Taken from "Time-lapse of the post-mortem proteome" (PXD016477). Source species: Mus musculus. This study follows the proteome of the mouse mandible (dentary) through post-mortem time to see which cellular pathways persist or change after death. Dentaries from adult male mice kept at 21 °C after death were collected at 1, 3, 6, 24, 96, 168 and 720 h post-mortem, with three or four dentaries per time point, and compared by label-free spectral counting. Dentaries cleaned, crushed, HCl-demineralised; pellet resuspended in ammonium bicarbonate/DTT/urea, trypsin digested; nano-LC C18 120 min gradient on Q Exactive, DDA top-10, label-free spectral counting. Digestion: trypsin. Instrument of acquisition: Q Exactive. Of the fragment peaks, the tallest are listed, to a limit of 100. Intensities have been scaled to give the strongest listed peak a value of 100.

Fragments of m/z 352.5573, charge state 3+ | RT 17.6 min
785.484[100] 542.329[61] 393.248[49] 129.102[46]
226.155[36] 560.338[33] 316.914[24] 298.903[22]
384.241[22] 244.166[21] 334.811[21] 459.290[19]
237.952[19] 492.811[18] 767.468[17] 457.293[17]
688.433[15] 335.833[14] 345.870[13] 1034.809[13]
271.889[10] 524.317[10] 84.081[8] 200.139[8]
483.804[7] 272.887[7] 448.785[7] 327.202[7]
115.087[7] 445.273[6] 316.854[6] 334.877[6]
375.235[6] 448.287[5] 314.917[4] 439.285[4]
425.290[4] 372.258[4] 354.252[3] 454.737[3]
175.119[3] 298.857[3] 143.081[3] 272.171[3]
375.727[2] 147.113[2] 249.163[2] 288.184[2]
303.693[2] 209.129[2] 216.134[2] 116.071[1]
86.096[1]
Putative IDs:
#1 AAKPKTSKPK | 0.99
Formula: C47H86N14O13 | Matched intensity: 71% | Backbone bonds with an ion: 9 of 9 | From protein: Histone H1.4 (H1-4, P43274) | Residues: 198-207 | Organism: Mus musculus | Precursor neutral mass: 1054.650 Da | Order not fixed by the main ion series: none
What each peak is: [(147.113, "y1"), (244.166, "y2"), (372.258, "y3"), (459.290, "y4"), (560.338, "y5"), (688.433, "y6"), (785.484, "y7"), (393.248, "y7(2+)"), (457.293, "y8(2+)"), (492.811, "y9(2+)"), (143.081, "b2"), (129.102, "y1-H2O"), (226.155, "y2-H2O"), (542.329, "y5-H2O"), (767.468, "y7-H2O"), (384.241, "y7-H2O(2+)"), (448.287, "y8-H2O(2+)"), (448.785, "y8-NH3(2+)"), (483.804, "y9-H2O(2+)"), (115.087, "a2"), (200.139, "internal-AK"), (216.134, "internal-SK"), (327.202, "internal-PKT"), (445.273, "internal-KTSK"), (84.081, "K-NH3 immonium")]